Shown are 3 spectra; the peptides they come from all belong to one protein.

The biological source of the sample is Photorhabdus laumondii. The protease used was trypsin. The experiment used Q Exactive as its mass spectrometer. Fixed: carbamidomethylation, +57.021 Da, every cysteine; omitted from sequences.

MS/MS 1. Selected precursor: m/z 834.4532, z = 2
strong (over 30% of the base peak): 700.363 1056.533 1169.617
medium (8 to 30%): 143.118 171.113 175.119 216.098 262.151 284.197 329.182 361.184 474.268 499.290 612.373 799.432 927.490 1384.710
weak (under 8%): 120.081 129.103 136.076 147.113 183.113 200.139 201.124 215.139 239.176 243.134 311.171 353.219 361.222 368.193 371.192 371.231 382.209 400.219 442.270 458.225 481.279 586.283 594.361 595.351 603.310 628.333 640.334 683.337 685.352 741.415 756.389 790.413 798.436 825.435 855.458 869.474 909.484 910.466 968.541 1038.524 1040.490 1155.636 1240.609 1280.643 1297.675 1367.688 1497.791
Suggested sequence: AVISQLEQVPELGER
ID confidence: 99%
Peaks accounted for:
ion	m/z
a2+	143.118
b2+	171.113
y1+	175.119
internal IS-H2O	183.113
internal IS	201.124
internal LE-CO	215.139
internal SQ	216.098
internal LE	243.134
b3+	284.197
internal ISQ-H2O	311.171
internal ISQ	329.182
b4-H2O+	353.219
y3+	361.184
internal QLE	371.192
b4+	371.231
y7++	400.219
internal ISQL	442.270
internal SQLE	458.225
y4+	474.268
b5-H2O+	481.279
b5+	499.290
y5-NH3+	586.283
b6-H2O+	594.361
b6-NH3+	595.351
y5+	603.310
b6+	612.373
y11-H2O++	640.334
y6-NH3+	683.337
y6+	700.363
b7+	741.415
y14-NH3++	790.413
y7+	799.432
b8+	869.474
y8-H2O+	909.484
y8-NH3+	910.466
y8+	927.490
b9+	968.541
y9-H2O+	1038.524
y9+	1056.533
y10+	1169.617
y11-NH3+	1280.643
y11+	1297.675
y12-NH3+	1367.688
y12+	1384.710
y13+	1497.791

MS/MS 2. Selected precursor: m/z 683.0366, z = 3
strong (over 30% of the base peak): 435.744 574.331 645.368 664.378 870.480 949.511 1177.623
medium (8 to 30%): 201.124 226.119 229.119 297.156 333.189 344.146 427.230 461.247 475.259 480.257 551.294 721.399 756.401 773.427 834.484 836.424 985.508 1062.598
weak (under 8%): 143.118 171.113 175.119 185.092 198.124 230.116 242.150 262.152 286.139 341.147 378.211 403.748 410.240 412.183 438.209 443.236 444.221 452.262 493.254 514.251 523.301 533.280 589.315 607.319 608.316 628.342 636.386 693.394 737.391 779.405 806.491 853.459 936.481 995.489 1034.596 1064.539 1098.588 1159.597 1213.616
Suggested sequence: LGATHAIGIDIDPQAIQASR
ID confidence: 99%
Peaks accounted for:
ion	m/z
a2+	143.118
b2+	171.113
y1+	175.119
internal PQ-CO	198.124
internal ID-CO	201.124
internal PQ	226.119
internal ID	229.119
internal GAT	230.116
b3+	242.150
y2+	262.152
internal GID	286.139
internal PQA	297.156
y3+	333.189
internal DPQ	341.147
internal DID	344.146
y7-H2O++	378.211
internal PQAI	410.240
internal DPQA	412.183
y8-NH3++	427.230
y8++	435.744
y4-H2O+	443.236
y4-NH3+	444.221
a5+	452.262
y4+	461.247
b10++	475.259
b5+	480.257
y9++	493.254
a6+	523.301
b6-H2O+	533.280
b6+	551.294
y5+	574.331
b12++	589.315
y6-NH3+	628.342
a7+	636.386
y6+	645.368
b7+	664.378
b8+	721.399
b15++	737.391
y7-NH3+	756.401
y7+	773.427
a9+	806.491
b9+	834.484
y8-NH3+	853.459
y8+	870.480
b10+	949.511
y9+	985.508
a11+	1034.596
b11+	1062.598
y10+	1098.588
b12+	1177.623
y11+	1213.616

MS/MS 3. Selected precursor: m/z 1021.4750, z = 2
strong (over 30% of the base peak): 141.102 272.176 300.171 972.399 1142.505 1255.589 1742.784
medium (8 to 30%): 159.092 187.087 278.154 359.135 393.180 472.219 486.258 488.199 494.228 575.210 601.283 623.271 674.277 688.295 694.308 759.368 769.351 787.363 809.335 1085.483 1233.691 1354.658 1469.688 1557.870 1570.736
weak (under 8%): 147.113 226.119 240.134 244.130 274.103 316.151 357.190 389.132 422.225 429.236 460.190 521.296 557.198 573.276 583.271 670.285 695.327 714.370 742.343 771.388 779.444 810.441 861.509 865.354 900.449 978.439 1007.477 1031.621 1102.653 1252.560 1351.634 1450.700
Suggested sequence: LWGDTDVIGLYDAETDMK
ID confidence: 99%
Peaks accounted for:
ion	m/z
y1+	147.113
immonium W	159.092
a2+	272.176
internal GDT	274.103
y2+	278.154
b2+	300.171
internal TDV	316.151
b3+	357.190
internal WGD	359.135
internal GDTD	389.132
y3+	393.180
internal TDVI	429.236
internal WGDT	460.190
b4+	472.219
y4+	494.228
y5+	623.271
b6-H2O+	670.285
b6+	688.295
y6+	694.308
a7+	759.368
b7-H2O+	769.351
b7+	787.363
y7+	809.335
b8+	900.449
y8+	972.399
y9+	1085.483
y10+	1142.505
y11+	1255.589
y12+	1354.658
y13+	1469.688
y14+	1570.736
y16+	1742.784
Apparently also in the isolation window: KDELPQVMAGLGIAVVSTSK (2+), giving b2+ 244.130, y4+ 422.225, b4+ 486.258, y5+ 521.296, b7+ 810.441, y9+ 861.509, y11+ 1031.621, y12+ 1102.653, y13+ 1233.691, y16+ 1557.870

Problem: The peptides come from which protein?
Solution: Ribosomal protein L11 methyltransferase (prmA, P60092).

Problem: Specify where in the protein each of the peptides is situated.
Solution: LWGDTDVIGLYDAETDMK (50-67), AVISQLEQVPELGER (68-82), LGATHAIGIDIDPQAIQASR (179-198).

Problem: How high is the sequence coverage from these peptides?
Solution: 53 of 296 residues; coverage 18%.